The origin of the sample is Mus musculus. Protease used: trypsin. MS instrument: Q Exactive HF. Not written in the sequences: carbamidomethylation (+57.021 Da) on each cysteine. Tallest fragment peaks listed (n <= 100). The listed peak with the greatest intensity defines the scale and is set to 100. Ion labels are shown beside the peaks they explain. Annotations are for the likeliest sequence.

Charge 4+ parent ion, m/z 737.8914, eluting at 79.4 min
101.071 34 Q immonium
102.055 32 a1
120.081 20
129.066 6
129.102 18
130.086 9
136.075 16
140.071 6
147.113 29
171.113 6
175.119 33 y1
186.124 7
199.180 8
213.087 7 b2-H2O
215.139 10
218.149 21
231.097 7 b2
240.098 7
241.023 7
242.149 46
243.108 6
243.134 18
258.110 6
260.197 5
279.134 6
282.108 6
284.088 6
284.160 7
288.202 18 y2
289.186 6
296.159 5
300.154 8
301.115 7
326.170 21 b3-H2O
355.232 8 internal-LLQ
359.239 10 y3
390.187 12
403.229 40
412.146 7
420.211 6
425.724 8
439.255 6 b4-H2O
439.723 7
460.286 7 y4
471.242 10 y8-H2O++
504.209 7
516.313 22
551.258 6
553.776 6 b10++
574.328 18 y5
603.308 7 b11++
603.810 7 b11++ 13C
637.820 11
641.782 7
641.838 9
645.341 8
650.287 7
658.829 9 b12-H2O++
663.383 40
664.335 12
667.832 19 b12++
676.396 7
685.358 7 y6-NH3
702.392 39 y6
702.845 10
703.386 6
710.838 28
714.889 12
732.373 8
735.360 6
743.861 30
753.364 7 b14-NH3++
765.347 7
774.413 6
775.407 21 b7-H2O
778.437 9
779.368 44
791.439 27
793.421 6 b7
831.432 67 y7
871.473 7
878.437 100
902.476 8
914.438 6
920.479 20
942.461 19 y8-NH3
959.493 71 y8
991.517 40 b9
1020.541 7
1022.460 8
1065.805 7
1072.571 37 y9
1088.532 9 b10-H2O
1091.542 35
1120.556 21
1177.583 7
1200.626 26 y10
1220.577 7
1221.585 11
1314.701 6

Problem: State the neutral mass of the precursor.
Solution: 2947.536 Da. Working: subtract the proton mass 1.00728 from the m/z, then multiply by 4.

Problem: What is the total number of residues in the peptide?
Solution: 26 residues.

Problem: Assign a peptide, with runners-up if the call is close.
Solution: ETIIAHQPTDVESTLLQLQEQNTAIR
Certainty: near certain, 99%
Next best: none close